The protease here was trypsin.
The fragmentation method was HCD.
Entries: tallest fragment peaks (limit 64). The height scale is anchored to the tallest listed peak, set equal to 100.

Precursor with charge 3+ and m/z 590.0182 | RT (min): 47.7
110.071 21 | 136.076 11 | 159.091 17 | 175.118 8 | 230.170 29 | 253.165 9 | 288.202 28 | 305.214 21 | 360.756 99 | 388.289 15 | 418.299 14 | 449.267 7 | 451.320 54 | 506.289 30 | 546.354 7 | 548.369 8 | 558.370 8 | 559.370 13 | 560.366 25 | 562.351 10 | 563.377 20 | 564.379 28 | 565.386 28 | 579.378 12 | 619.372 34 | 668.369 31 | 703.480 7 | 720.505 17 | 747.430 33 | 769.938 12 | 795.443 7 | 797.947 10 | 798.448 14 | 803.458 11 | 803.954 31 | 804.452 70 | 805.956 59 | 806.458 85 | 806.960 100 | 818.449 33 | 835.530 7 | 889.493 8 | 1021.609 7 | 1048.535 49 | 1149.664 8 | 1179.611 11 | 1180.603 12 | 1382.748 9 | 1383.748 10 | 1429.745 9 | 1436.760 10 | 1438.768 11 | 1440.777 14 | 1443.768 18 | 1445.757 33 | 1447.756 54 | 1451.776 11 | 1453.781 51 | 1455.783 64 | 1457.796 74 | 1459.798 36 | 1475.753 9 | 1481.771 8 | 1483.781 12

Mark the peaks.
159.091 = W immonium, 305.214 = tag ion, 360.756 = y3++, 449.267 = b2+, 451.320 = y1+, 506.289 = b3+, 619.372 = b4+, 703.480 = y3-NH3+, 720.505 = y3+, 747.430 = b5+, 835.530 = y4+, 1021.609 = y5+, 1048.535 = b7+, 1149.664 = y6+

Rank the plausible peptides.
[TMTpro]-GSGIQWDLRK[TMTpro]
Probability: 0.99